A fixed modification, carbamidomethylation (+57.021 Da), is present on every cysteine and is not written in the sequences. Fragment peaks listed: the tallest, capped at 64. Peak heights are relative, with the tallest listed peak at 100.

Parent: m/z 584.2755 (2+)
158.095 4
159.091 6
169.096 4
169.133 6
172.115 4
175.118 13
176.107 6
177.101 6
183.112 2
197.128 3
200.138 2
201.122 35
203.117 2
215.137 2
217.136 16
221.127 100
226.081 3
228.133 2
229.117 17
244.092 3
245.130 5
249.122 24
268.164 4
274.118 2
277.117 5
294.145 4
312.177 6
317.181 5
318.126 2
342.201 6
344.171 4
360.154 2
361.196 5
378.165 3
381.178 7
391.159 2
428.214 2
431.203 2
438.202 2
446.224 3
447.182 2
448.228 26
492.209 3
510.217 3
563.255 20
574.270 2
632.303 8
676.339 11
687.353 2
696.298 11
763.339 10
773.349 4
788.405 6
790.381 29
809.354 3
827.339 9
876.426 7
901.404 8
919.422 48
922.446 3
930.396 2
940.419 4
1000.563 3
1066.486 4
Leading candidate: TFENLDSWR, 99%
Modifications: none; Molecular formula: C52H74N14O17; Backbone bonds with an ion: 8 of 8; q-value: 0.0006; Precursor neutral mass: 1166.536 Da; Order not fixed by the main ion series: none
Peaks accounted for:
159.091: imm W
175.118: y1
200.138: int NL-CO
201.122: int LD-CO
221.127: a2
226.081: int EN-H2O
228.133: int NL
229.117: int LD
244.092: int EN
249.122: b2
274.118: int SW
277.117: int FE
344.171: y2-NH3
360.154: b3-H2O
361.196: y2
378.165: b3
391.159: int FEN
431.203: y3-NH3
448.228: y3
492.209: b4
563.255: y4
676.339: y5
773.349: y6-NH3
790.381: y6
901.404: y7-H2O
919.422: y7
1066.486: y8

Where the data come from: The proteins were cleaved with trypsin. Instrument: Q Exactive, HCD.